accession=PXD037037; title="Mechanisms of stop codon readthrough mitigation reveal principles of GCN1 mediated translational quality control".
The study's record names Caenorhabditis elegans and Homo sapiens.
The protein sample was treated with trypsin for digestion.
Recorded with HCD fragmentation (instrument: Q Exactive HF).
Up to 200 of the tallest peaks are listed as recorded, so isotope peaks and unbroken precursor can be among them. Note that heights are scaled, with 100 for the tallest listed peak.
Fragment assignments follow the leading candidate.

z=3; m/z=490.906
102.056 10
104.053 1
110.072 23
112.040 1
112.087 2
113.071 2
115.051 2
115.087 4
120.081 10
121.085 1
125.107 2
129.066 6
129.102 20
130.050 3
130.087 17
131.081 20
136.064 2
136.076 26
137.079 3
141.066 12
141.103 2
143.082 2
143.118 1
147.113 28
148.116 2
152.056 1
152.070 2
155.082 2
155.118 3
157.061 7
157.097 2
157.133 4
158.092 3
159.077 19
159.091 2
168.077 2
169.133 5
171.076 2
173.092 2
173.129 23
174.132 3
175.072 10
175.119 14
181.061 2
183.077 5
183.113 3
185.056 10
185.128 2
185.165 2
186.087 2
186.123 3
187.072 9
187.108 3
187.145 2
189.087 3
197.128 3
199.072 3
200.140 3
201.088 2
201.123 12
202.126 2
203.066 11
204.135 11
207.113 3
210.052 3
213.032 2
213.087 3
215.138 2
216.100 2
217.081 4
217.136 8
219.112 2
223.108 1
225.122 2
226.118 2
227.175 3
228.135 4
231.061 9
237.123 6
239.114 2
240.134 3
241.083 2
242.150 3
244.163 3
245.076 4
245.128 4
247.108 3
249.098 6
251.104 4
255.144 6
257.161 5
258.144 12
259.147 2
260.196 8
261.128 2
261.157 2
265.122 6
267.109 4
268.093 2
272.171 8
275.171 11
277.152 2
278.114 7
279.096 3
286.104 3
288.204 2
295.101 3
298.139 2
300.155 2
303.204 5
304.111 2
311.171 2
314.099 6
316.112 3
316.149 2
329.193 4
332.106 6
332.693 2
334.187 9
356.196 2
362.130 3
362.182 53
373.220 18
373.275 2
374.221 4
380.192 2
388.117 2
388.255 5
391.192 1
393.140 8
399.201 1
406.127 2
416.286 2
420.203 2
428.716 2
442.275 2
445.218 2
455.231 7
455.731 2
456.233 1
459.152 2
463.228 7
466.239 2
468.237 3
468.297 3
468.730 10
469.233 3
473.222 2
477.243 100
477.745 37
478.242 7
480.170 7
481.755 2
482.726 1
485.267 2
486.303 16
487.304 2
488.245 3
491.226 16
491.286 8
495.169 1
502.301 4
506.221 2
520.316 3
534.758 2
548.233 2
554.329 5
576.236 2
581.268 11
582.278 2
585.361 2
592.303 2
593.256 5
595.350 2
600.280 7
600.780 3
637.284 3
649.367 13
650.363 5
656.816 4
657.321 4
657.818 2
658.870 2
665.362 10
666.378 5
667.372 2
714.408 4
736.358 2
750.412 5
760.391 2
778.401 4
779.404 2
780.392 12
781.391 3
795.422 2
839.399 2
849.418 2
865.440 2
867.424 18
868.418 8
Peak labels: 175.119 (y1) | 272.171 (y2) | 373.220 (y3) | 488.245 (y4) | 380.192 (y6^2) | 428.716 (y7^2) | 477.243 (y8^2) | 534.758 (y9^2) | 656.816 (y11^2) | 159.077 (b2) | 600.280 (b11^2) | 158.092 (y1-NH3) | 255.144 (y2-NH3) | 356.196 (y3-NH3) | 839.399 (y7-NH3) | 420.203 (y7-NH3^2) | 468.237 (y8-H2O^2) | 468.730 (y8-NH3^2) | 141.066 (b2-H2O) | 131.081 (a2) | 244.163 (a3) | 314.099 (int. DDT-H2O) | 332.106 (int. DDT) | 466.239 (int. DPPR) | 581.268 (int. PPRDD) | 104.053 (imm. M) | 112.087 (imm. R-NH3) | 374.221 (y3 iso1) | 469.233 (y8-NH3^2 iso1) | 477.745 (y8^2 iso1) | 478.242 (y8^2 iso2) | 600.780 (b11^2 iso1) | 657.321 (y11^2 iso1) | 657.818 (y11^2 iso2)
Leading candidate: SAIMDPPRDDTPR
Estimated probability: 0.99
Modified residues: none | Chemical formula: C60H99N19O22S | Protein match: Cation-transporting P-type ATPase N-terminal domain-containing protein (catp-3, O16331) | Organism: Caenorhabditis elegans | Observed mass: 1469.696 Da | Cleavage: one end was not made by the enzyme